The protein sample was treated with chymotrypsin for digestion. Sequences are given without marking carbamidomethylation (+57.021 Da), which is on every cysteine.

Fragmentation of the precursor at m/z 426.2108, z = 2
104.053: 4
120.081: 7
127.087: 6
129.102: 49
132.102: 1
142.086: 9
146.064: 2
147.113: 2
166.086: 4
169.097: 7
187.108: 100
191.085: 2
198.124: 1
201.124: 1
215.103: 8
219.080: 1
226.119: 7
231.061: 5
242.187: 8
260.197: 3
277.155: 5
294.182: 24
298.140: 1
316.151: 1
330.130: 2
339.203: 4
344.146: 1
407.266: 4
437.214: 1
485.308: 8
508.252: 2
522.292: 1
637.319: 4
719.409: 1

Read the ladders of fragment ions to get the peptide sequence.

The precursor is at m/z 426.2108, its charge is 2+, and its neutral mass is 850.407 Da.

y fragments, read from the C-terminus, starting with one water and one proton (19.018):
y1 166.086: +147.068 = F
y2 294.182: +128.096 = K
y3 407.266: +113.084 = L/I
y4 522.292: +115.026 = D
y5 637.319: +115.027 = D
Whole peptide (MH+) minus the last y ion: 214.10 = a gap, perhaps D + V

With a proton (1.007) as the starting point, the b ladder from the N-terminus reads:
b2 215.103: +214.096 = a gap, perhaps D + V
b3 330.130: +115.027 = D

These steps get as far as <gap 214.096>DDLKF, leaving the gaps open. Read L as L or I.

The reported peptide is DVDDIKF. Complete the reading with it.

DV weighs 214.095, for the gap of 214.096.
Peptide mass: 850.407 Da (calculated).

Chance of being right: 0.99
Annotated peaks: 166.086 -> y1+ | 294.182 -> y2+ | 407.266 -> y3+ | 522.292 -> y4+ | 637.319 -> y5+ | 215.103 -> b2+ | 330.130 -> b3+ | 277.155 -> y2-NH3+ | 187.108 -> a2+ | 231.061 -> int. DD | 242.187 -> int. IK | 344.146 -> int. DDI | 120.081 -> imm F